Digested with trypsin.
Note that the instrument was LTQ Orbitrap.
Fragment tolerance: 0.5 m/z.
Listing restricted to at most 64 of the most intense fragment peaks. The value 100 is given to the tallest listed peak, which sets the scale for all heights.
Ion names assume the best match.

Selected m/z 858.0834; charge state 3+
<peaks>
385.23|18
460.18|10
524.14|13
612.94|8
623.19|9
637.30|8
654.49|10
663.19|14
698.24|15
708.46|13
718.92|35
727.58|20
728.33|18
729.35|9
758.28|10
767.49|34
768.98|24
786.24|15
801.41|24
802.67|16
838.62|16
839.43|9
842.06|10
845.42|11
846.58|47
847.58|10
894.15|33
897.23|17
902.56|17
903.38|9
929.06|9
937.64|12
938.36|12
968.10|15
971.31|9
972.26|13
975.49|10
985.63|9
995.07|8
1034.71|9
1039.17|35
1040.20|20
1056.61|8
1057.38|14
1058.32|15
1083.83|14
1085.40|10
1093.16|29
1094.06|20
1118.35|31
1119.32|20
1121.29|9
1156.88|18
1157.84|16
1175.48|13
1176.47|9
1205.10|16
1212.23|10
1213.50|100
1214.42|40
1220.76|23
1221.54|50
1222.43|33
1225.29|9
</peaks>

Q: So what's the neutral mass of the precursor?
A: That works out to 2571.228 Da: (m/z − 1.00728) × 3.

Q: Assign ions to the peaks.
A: 460.18 -> y4; 623.19 -> y5 +Y; 786.24 -> y6 +Y; 971.31 -> y8 +NA; 1118.35 -> y9 +F; 767.49 -> y13 2+; 802.67 -> y14 2+ +A; 902.56 -> y16 2+ +QA; 937.64 -> y17 2+ +A; 1058.32 -> y19 2+ +QL; 698.24 -> b7; 897.23 -> b9 +AQ; 968.10 -> b10 +A; 1039.17 -> b11 +A; 663.19 -> b14 2+ +GQT; 727.58 -> b15 2+ +E; 801.41 -> b16 2+ +F; 894.15 -> b18 2+ +NA; 975.49 -> b19 2+ +Y; 1121.29 -> b21 2+ +YE; 1156.88 -> b22 2+ +A; 1213.50 -> b23 2+ +L; 718.92 -> b15-H2O 2+; 1040.20 -> b11 isotope; 1119.32 -> y9 isotope

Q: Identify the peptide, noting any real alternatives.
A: AADAQQLAQAAGQTEFNAYYEALK
Certainty: very high, 99%

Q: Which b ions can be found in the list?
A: b7, b9, b10, b11, b14, b15, b16, b18, b19, b21, b22 and b23.

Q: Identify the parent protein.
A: Periplasmic chaperone PpiD (GJQ57_11180, A0A7X2L9Q3, Ralstonia pickettii), residues 635 to 658 (not unique: other genes encoding it, 2).